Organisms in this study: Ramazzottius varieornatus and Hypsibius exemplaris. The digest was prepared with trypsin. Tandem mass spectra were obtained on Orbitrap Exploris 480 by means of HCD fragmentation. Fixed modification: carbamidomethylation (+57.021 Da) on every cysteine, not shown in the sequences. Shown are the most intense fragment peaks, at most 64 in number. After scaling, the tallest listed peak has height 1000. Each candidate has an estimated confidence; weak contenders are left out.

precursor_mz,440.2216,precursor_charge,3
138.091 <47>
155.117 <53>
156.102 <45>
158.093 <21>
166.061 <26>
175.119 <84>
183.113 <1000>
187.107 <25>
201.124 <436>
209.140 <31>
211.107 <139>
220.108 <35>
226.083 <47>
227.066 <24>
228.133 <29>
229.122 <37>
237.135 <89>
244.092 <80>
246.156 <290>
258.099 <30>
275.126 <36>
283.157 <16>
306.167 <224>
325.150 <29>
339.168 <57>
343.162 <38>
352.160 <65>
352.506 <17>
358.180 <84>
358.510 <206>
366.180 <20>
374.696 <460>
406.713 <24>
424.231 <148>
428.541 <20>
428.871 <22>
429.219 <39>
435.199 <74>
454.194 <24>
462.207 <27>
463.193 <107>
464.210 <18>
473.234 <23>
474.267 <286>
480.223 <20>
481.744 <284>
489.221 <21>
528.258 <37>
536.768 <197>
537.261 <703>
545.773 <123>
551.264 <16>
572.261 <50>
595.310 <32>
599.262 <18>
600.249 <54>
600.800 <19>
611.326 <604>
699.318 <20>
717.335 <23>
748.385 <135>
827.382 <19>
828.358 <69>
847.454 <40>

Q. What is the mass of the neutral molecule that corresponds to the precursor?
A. 1317.643 Da, the result of (m/z minus 1.00728) times 3.

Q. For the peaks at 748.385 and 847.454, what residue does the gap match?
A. The gap is 99.069, which matches valine (V), residue mass 99.068.

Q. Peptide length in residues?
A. Residues: 11.

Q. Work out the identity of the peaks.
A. 175.119 y1 | 246.156 y2 | 474.267 y4 | 611.326 y5 | 306.167 y5²⁺ | 748.385 y6 | 374.696 y6²⁺ | 847.454 y7 | 424.231 y7²⁺ | 481.744 y8²⁺ | 545.773 y9²⁺ | 595.310 y10²⁺ | 158.093 y1-NH3 | 366.180 y6-NH3²⁺ | 473.234 y8-NH3²⁺ | 536.768 y9-H2O²⁺ | 211.107 b2-H2O | 339.168 b3-H2O | 454.194 b4-H2O | 827.382 b7-H2O | 828.358 b7-NH3 | 201.124 a2 | 209.140 internal VH-CO | 228.133 internal VQ | 237.135 internal VH | 244.092 internal QD | 275.126 internal HH | 343.162 internal VQD | 352.160 internal DVH | 480.223 internal QDVH | 489.221 internal DVHH

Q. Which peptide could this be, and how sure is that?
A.
1) EVQDVHHVEAR	confident, 99%

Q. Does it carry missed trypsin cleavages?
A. None.